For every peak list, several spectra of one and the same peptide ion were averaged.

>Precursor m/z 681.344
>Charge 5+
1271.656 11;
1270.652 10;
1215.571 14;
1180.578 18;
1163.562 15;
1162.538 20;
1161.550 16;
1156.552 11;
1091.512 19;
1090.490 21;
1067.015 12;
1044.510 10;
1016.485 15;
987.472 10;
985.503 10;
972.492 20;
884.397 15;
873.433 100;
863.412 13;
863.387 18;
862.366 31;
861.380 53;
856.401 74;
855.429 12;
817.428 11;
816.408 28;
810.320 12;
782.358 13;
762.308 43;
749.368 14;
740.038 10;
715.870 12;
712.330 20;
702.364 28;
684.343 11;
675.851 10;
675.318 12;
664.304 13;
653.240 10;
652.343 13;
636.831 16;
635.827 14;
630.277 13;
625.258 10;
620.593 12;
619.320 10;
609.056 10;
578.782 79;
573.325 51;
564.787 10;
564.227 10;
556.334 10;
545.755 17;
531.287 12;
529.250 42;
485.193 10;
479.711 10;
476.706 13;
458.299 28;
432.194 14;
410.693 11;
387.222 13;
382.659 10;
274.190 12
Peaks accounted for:
274.190	y2 +VR
458.299	y4 +AL
573.325	y5 +D
702.364	y6 +E
816.408	y7 +N
873.433	y8 +G
972.492	y9 +V
1271.656	y12 +LN[Deamidated]A
625.258	b6
762.308	b7 +H
861.380	b8 +V
479.711	b9(2+) +P
529.250	b10(2+) +V
1156.552	b11 +V
578.782	b11(2+)
1180.578	b22(2+)
684.343	y6-H2O
855.429	y8-H2O
856.401	y8-NH3
749.368	y14-H2O(2+)
619.320	int PIAAEH
Possible identities: {"ASEHAEHVPVVIPIAAEHEDLN[Deamidated]AVGNEDALVR": "90%"}
Modified residues: deamidation on N22
Elemental formula: C147H232N42O51
Share of listed intensity explained: 54%
Backbone bonds with an ion: 15 of 31
Order not fixed by the main ion series: A1-E6, I12-D20, L21-N22, A29-L30, V31-R32

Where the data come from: Sample source (organism): Zea mays. These are CID spectra.